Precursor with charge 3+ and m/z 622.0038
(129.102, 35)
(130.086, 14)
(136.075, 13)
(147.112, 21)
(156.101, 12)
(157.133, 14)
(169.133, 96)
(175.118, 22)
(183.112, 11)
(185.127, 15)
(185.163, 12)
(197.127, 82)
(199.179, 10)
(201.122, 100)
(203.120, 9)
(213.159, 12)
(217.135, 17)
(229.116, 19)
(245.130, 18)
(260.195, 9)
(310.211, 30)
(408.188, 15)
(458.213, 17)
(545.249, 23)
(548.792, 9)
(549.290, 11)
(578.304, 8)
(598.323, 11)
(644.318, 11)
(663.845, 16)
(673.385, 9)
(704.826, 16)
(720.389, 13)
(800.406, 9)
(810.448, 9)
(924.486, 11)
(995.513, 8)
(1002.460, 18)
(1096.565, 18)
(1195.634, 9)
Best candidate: DIPVIMVTANHDLANLK [99%]
Modifications: none | Formula: C82H138N22O25S | Calculated mass: 1862.9924 Da | Precursor mass error: -1.5 ppm | Explained intensity: 43% | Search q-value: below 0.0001 | From protein: Response regulator (NITMOv2_1124, A0A0K2G9E1) | Protein positions: 81-97 | Order not fixed by the main ion series: D1-I2, P3-V4, D12-N15
Marked peaks:
(129.102, 35) y(1)-H2O
(130.086, 14) y(1)-NH3
(136.075, 13) unassigned
(147.112, 21) y(1)
(156.101, 12) unassigned
(157.133, 14) unassigned
(169.133, 96) unassigned
(175.118, 22) unassigned
(183.112, 11) unassigned
(185.127, 15) unassigned
(185.163, 12) unassigned
(197.127, 82) unassigned
(199.179, 10) unassigned
(201.122, 100) a(2)
(203.120, 9) unassigned
(213.159, 12) unassigned
(217.135, 17) unassigned
(229.116, 19) b(2)
(245.130, 18) unassigned
(260.195, 9) y(2)
(310.211, 30) internal IPV
(408.188, 15) unassigned
(458.213, 17) unassigned
(545.249, 23) unassigned
(548.792, 9) y(10)++
(549.290, 11) y(10)++ iso1
(578.304, 8) unassigned
(598.323, 11) y(11)++
(644.318, 11) unassigned
(663.845, 16) y(12)++
(673.385, 9) y(6)
(704.826, 16) unassigned
(720.389, 13) y(13)++
(800.406, 9) unassigned
(810.448, 9) y(7)
(924.486, 11) y(8)
(995.513, 8) y(9)
(1002.460, 18) unassigned
(1096.565, 18) y(10)
(1195.634, 9) y(11)
Looks chimeric with: LDLKAEQEM(ox)LALLSDGVVHC(cam)TK, charge 4, m/z 622.32; its peaks: 408.188 -> y(3), 545.249 -> y(4), 644.318 -> y(5), 800.406 -> y(7), 1002.460 -> y(9)

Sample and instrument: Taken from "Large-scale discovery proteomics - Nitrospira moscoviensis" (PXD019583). The sample was prepared from Nitrospira moscoviensis. Proteins were cut into peptides with trypsin. The experiment used Q Exactive as its mass spectrometer.